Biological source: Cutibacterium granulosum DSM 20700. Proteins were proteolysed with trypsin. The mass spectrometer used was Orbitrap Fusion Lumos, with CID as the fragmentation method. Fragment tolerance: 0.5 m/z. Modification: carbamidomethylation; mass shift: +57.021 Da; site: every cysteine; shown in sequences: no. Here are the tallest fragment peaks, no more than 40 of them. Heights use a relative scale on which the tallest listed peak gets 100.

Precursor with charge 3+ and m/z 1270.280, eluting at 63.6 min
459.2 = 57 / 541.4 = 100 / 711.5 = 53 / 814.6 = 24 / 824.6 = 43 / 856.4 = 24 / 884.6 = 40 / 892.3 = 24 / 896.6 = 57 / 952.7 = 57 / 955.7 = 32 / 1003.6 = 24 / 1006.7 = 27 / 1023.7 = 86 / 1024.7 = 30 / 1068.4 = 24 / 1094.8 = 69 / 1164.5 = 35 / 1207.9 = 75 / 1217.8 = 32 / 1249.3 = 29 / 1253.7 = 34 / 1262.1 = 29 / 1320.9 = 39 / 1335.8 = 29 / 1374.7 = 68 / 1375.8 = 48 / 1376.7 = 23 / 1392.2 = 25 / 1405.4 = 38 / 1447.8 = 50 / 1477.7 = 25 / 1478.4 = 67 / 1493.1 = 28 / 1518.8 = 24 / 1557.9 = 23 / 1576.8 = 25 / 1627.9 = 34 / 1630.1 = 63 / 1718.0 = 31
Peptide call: VLVDDQGEPDAVHSIASGLDYPGVGPQHAYFDQVGR, 0.90
Mods: none | Chemical formula: C168H250N46O56 | Organism: Cutibacterium granulosum | Neutral mass: 3807.818 Da | Residues whose order the peaks leave open: V1-E8, P9-D10, V12-H13, S14-L19, D20-Y21, P22-V24, G25-H28, Y30-D32, Q33-R36
Identified fragments:
  459.2 y4
  884.6 y7
  955.7 y8
  1374.7 y12
  1627.9 y15
  814.6 y15(2+)
  1217.8 y23(2+)
  1335.8 y25(2+)
  1477.7 y28(2+)
  856.4 b8
  1068.4 b10
  952.7 b19(2+)
  1557.9 b15-H2O